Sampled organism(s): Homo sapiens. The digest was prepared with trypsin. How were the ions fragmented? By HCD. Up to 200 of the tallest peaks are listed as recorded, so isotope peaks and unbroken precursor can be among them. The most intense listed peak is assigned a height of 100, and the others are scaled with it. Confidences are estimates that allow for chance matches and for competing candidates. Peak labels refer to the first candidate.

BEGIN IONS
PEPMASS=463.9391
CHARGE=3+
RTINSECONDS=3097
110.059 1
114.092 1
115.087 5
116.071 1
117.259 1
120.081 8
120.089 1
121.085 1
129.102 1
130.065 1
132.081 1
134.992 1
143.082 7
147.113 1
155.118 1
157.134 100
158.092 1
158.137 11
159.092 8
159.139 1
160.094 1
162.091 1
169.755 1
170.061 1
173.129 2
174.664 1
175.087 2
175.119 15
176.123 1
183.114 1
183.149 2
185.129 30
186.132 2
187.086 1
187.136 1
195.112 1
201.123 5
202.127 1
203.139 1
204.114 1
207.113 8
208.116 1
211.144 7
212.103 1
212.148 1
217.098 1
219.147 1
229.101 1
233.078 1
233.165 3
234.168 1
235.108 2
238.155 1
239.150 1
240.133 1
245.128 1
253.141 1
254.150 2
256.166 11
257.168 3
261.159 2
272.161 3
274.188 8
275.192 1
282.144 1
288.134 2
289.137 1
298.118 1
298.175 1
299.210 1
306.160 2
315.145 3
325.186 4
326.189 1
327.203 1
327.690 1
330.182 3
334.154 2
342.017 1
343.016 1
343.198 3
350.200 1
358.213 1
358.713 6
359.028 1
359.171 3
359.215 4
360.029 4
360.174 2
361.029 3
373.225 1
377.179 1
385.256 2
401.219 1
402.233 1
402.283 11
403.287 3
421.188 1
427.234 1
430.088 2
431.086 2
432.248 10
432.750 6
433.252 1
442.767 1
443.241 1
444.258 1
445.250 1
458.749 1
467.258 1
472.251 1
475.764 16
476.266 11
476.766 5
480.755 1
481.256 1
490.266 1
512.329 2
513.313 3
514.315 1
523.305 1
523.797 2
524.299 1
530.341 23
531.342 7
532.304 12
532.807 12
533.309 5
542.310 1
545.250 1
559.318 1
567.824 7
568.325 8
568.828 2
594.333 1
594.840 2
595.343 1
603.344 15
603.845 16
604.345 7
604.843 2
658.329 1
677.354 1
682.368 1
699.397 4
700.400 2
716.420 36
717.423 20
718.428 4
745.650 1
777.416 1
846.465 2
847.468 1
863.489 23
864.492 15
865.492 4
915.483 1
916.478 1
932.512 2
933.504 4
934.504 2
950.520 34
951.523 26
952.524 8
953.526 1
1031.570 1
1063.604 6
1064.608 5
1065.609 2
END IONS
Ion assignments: y1 +R (175.119), y2 +V (274.188), y3 +K (402.283), y4 +Q (530.341), y5 +W (716.420), y5++ (358.713), y6 +F (863.489), y6++ (432.248), y7 +S (950.520), y7++ (475.764), y8 +L (1063.604), y8++ (532.304), y9++ +A (567.824), y10++ +A (603.344), b2 +AI (185.129), b3 +A (256.166), b4 +A (327.203), y1-NH3 (158.092), y3-NH3 (385.256), y4-H2O (512.329), y4-NH3 (513.313), y5-NH3 (699.397), y5-NH3++ (350.200), y6-NH3 (846.465), y7-H2O (932.512), y8-H2O++ (523.305), y8-NH3++ (523.797), y10-H2O++ (594.333), b3-H2O (238.155), a2 (157.134), a4 (299.210), int(AA-CO) (115.087), int(AA) (143.082), int(LS-CO) (173.129), int(LS-H2O) (183.114), int(LS) (201.123), int(SF-CO) (207.113), int(SF-H2O) (217.098), int(SF) (235.108), int(ALS-H2O) (254.150), int(ALS) (272.161), int(FW-CO) (306.160), int(WQ) (315.145), int(FW) (334.154), int(AALS) (343.198), int(SFW) (421.188), int(WQK) (443.241), int(WQKV) (542.310), immonium F (120.081), immonium W (159.092), immonium F iso1 (121.085), a2 iso1 (158.137), a2 iso2 (159.139), immonium W iso1 (160.094), y1 iso1 (176.123), b2 iso1 (186.132), b2 iso2 (187.136), int(LS) iso1 (202.127), int(SF-CO) iso1 (208.116), b3 iso1 (257.168), y2 iso1 (275.192), y5++ iso1 (359.215), y3 iso1 (403.287), y6++ iso1 (432.750), y6++ iso2 (433.252), y7++ iso1 (476.266), y7++ iso2 (476.766), y4-NH3 iso1 (514.315), y8-NH3++ iso1 (524.299), y4 iso1 (531.342), y8++ iso1 (532.807), y8++ iso2 (533.309), y9++ iso1 (568.325), y9++ iso2 (568.828), y10++ iso1 (603.845), y10++ iso2 (604.345), y10++ iso3 (604.843), y5-NH3 iso1 (700.400), y5 iso1 (717.423), y5 iso2 (718.428), y6-NH3 iso1 (847.468), y6 iso1 (864.492), y6 iso2 (865.492), y7 iso1 (951.523), y7 iso2 (952.524), y7 iso3 (953.526), y8 iso1 (1064.608), y8 iso2 (1065.609)
Candidate: AIAALSFWQKVR - 99%
Formula: C66H104N18O15
Mass error: +1.9 ppm
Explained intensity: 88%